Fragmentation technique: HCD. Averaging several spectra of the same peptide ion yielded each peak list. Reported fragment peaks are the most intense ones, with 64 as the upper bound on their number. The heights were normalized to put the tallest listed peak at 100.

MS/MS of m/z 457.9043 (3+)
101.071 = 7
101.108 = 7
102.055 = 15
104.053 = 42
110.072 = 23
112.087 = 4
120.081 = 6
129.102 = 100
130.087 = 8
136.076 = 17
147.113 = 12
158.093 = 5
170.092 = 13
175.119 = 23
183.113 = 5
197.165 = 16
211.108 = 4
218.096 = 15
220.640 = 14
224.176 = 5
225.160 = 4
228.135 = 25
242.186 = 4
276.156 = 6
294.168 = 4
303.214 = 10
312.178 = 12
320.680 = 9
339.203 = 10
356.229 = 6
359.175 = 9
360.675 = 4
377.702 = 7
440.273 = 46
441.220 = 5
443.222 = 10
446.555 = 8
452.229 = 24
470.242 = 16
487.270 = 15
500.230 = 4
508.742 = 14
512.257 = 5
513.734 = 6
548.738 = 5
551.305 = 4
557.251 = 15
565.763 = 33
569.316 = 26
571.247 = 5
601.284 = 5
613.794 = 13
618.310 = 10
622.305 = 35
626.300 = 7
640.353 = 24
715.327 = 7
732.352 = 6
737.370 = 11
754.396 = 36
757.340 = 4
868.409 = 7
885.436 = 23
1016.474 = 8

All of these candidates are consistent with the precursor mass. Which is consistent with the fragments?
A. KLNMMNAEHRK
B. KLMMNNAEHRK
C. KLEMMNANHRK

(A)
Count the b and y ions that match: 20 for A, 16 for B and 7 for C.

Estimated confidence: 99%
Peak identities:
mz,ion
101.108,a1
102.055,imm. E
104.053,imm. M
110.072,imm. H
112.087,imm. R-NH3
129.102,y1-H2O
130.087,y1-NH3
147.113,y1
220.640,y3++
224.176,b2-H2O
225.160,b2-NH3
228.135,internal-LN
242.186,b2
276.156,y4-H2O++
294.168,internal-HR
303.214,y2
320.680,y5++
339.203,b3-NH3
356.229,b3
359.175,internal-LNM
377.702,y6++
440.273,y3
443.222,y7++
452.229,precursor-NH3+++
470.242,b4-NH3
487.270,b4
500.230,y8-NH3++
508.742,y8++
551.305,y4-H2O
557.251,y9-NH3++
565.763,y9++
569.316,y4
601.284,b5-NH3
613.794,y10-NH3++
618.310,b5
622.305,y10++
640.353,y5
715.327,b6-NH3
732.352,b6
737.370,y6-NH3
754.396,y6
868.409,y7-NH3
885.436,y7
1016.474,y8